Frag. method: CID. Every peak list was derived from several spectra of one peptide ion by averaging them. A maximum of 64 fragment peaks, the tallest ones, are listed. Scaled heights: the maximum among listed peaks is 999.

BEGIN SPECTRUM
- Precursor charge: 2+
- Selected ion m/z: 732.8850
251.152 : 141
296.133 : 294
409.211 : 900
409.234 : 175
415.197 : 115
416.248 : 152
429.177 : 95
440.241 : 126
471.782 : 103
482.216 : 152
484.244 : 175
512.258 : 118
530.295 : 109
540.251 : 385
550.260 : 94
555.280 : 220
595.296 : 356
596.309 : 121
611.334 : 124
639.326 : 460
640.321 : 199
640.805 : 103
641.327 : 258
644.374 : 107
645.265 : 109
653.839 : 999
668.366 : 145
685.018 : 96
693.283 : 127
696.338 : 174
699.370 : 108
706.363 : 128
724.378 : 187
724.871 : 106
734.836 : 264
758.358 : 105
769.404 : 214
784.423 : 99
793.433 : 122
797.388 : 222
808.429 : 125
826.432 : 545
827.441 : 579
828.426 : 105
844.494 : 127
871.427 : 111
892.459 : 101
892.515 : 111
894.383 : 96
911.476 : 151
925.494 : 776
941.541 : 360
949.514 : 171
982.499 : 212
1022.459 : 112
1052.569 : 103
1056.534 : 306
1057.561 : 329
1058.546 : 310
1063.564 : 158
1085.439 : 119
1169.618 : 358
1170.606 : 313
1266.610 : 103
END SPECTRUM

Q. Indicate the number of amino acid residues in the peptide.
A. Number of residues: 15.

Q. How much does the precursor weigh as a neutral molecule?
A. Neutral mass: 1463.755 Da; formula: (m/z − 1.00728) × 2.

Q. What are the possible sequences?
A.
* SAHLMVGTLAGSLAH (prob. 99%)

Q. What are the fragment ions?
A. [(484.244, "y5"), (555.280, "y6"), (668.366, "y7"), (769.404, "y8"), (826.432, "y9"), (925.494, "y10"), (1056.534, "y11"), (1169.618, "y12"), (653.839, "y13++"), (296.133, "b3"), (409.211, "b4"), (540.251, "b5"), (639.326, "b6"), (696.338, "b7"), (797.388, "b8"), (892.459, "b9-H2O"), (512.258, "a5"), (640.321, "b6 isotope"), (827.441, "y9 isotope"), (1170.606, "y12 isotope")]

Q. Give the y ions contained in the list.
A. y5, y6, y7, y8, y9, y10, y11, y12 and y13.

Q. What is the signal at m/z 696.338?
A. m/z 696.338 is assigned as b7, that is, the first 7 residues (SAHLMVG), charge 1+.

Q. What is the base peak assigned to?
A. m/z 653.839 corresponds to y13++, i.e. the last 13 residues (HLMVGTLAGSLAH), charge 2+.

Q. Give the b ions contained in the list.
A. b3, b4, b5, b6, b7 and b8.